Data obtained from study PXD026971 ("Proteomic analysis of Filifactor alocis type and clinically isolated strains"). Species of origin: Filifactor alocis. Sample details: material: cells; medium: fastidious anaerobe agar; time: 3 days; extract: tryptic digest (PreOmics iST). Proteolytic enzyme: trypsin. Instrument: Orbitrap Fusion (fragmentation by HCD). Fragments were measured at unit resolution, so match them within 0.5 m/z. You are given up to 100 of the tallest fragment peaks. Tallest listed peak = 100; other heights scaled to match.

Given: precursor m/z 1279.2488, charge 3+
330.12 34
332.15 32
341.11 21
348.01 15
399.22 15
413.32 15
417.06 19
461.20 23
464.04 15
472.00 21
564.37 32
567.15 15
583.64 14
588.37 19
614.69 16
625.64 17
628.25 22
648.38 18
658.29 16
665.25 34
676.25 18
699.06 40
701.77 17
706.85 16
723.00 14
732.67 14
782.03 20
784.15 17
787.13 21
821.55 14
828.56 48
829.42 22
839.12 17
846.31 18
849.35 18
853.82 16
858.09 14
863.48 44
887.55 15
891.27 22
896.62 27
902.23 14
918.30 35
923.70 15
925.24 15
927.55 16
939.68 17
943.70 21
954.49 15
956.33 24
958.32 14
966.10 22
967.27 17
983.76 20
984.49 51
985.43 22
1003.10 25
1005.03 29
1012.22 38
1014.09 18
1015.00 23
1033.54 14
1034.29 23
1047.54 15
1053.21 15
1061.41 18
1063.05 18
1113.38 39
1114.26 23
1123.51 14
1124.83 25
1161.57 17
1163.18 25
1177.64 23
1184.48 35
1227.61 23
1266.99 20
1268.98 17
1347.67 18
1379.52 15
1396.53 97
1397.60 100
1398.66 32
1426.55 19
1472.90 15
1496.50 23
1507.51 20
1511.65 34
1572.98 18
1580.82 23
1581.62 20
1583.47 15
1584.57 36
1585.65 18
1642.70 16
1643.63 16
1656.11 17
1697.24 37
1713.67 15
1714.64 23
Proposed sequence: EAMLC[Carbamidomethyl]APATDN[Deamidated]RM[Oxidation]DLFLGVAMDPDAEGVYTTGTSAK [possible, 40%]; or EAMLC[Carbamidomethyl]APATDNRM[Oxidation]DLFLGVAMDPDAEGVYTTGTSAK as its M+1 isotope [unlikely, 30%]; or EAM[Oxidation]LC[Carbamidomethyl]APATDN[Deamidated]RMDLFLGVAMDPDAEGVYTTGTSAK [unlikely, 10%]; or something unlisted [unlikely, 20%]
Protein match: Uncharacterized protein (HMPREF0389_00797, D6GQ22); Location: 249-284; Taxon: Filifactor alocis; Measured neutral mass: 3834.725 Da
What each peak is for the first candidate: b3 332.15, y6 564.37, b6-H2O 658.29, y7 665.25, b6 676.25, y14++ 699.06, y8 828.56, y8 isotope 829.42, b15++ 853.82, y9 or b16++ 927.55, y10 984.49, y10 isotope 985.43, b18++ 1012.22, y11 1113.38, y11 isotope 1114.26, b21++ 1163.18, y12 1184.48, b23++ 1268.98, y14 1396.53, y14 isotope 1397.60, b26++ 1426.55, y15 1511.65, y30++ 1580.82, y16 1642.70, y16 isotope 1643.63, y17 1713.67